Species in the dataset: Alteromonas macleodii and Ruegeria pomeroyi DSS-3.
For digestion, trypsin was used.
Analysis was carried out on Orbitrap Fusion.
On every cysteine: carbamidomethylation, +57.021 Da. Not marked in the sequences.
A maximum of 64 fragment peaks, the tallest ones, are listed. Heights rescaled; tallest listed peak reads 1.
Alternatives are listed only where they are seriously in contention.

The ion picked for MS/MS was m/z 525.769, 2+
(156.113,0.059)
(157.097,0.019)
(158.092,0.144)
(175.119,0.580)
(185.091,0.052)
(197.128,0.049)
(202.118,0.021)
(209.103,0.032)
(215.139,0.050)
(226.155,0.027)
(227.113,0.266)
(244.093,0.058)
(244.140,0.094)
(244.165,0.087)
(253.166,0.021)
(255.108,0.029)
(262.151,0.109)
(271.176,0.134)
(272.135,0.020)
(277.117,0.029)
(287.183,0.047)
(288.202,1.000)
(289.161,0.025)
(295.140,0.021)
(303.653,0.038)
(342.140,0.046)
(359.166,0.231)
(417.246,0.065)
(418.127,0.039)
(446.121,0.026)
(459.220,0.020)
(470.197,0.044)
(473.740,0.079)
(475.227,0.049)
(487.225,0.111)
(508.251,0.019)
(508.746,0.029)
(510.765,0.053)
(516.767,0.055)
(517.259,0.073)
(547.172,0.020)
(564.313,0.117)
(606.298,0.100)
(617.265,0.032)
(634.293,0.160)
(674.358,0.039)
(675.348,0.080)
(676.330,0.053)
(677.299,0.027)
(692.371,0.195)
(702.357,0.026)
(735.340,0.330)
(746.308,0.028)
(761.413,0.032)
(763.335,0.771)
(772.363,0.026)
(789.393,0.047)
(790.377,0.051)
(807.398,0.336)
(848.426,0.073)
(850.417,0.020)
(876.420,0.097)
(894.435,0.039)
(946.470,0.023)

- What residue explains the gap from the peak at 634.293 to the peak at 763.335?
  The match is glutamate (E): gap 129.042, residue mass 129.043.

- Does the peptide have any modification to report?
  The answer is no.

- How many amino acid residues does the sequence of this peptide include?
  The peptide has 8 residues.

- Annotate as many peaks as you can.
  - y2, 288.202
- b6, 763.335
- y1, 175.119
- y6, 807.398
- a6, 735.340
- b2-NH3, 227.113
- b3, 359.166
- y5, 692.371
- b5, 634.293
- y1-NH3, 158.092
- y2-NH3, 271.176
- y4, 564.313
- b4, 487.225
- a5, 606.298
- b7, 876.420
- b2, 244.140
- y5-NH3, 675.348
- y7-NH3^2+, 473.740
- precursor-NH3^2+, 517.259
- a7, 848.426
- y3, 417.246
- int. DQ, 244.093
- precursor-H2O^2+, 516.767
- y6-NH3, 790.377
- y6-H2O, 789.393
- b3-NH3, 342.140
- b4-NH3, 470.197
- y5-H2O, 674.358
- b5-NH3, 617.265
- int. FE, 277.117
- b6-NH3, 746.308
- y7-NH3, 946.470
- int. RD, 272.135

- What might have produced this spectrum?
    SRDQFEIR - 99%

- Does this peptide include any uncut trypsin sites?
  Missed after R2; count 1.

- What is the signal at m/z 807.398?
  The ion at m/z 807.398 is y6, corresponding to the last 6 residues (DQFEIR), charge 1+.

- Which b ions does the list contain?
  b2, b3, b4, b5, b6 and b7.